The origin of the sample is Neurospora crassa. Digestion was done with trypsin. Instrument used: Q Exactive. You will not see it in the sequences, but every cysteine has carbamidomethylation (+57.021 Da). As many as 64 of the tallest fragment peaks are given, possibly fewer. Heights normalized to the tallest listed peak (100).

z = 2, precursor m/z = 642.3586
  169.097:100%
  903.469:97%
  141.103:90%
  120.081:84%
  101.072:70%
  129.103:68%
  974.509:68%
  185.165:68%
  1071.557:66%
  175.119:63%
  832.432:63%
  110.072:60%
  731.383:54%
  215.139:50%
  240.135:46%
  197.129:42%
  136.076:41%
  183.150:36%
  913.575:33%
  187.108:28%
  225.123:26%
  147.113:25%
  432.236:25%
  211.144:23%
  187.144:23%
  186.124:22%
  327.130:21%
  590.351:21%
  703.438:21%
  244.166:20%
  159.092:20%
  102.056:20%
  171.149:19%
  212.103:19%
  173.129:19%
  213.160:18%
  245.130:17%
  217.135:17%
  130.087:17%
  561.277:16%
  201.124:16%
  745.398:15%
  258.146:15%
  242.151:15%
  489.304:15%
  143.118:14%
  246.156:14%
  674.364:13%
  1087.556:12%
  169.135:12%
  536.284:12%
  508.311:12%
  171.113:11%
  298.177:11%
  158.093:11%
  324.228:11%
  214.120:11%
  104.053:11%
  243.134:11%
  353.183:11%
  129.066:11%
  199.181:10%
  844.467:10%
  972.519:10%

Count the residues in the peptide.
Residues: 12.

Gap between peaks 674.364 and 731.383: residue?
Delta = 57.019; match: glycine (G) (residue mass 57.021).

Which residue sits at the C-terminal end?
R, that is, arginine.

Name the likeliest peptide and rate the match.
#1 VIPAATGLEWAR (prob. 0.99)

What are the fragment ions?
imm E at 102.056 | y1-NH3 at 158.093 | imm W at 159.092 | y1 at 175.119 | a2 at 185.165 | b2 at 213.160 | internal-PAA at 240.135 | y2 at 246.156 | y3 at 432.236 | y10^2 at 536.284 | y4 at 561.277 | y5 at 674.364 | y6 at 731.383 | y7 at 832.432 | y8 at 903.469 | y9 at 974.509 | y10 at 1071.557